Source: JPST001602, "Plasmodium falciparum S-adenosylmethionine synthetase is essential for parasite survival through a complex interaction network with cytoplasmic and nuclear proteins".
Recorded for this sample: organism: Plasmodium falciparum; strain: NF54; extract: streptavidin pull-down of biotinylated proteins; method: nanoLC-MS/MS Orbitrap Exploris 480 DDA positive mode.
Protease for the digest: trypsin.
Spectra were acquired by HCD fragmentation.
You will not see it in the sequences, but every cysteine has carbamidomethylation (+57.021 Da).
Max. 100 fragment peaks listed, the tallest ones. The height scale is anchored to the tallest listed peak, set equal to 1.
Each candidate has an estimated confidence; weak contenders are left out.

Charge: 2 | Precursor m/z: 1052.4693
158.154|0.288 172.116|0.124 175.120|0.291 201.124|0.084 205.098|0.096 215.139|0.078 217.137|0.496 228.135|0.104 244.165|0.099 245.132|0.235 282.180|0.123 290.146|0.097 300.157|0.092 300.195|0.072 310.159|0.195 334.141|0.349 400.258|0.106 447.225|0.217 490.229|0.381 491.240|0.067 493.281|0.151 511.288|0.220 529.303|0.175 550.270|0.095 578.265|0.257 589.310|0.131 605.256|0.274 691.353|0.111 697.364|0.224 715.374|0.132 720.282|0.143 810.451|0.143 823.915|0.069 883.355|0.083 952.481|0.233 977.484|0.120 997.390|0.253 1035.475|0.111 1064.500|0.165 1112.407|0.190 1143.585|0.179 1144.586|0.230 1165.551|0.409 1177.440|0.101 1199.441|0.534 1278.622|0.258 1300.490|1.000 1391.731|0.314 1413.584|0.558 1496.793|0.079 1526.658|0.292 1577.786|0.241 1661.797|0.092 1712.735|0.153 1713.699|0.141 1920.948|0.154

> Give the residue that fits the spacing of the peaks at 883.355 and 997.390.
gap=114.035; residue=asparagine (N); residue mass=114.043

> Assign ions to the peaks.
mz,ion
1300.490,y11
1413.584,y12
1199.441,y10
217.137,a2
490.229,y4
334.141,int FGE
1526.658,y13
175.120,y1
605.256,y5
578.265,b5
997.390,y8
245.132,b2
447.225,int IFGE
1112.407,y9
1712.735,y15
720.282,y6
691.353,b6
290.146,y2
205.098,int FG
550.270,a5
300.157,int GEL
883.355,y7
215.139,int LT

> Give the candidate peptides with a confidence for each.
MIFGELLTSDNYDDAEDR (0.99)

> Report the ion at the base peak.
The signal at m/z 1300.490 corresponds to y11, namely the last 11 residues (TSDNYDDAEDR), charge 1+.

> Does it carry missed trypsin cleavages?
Missed cleavages: none.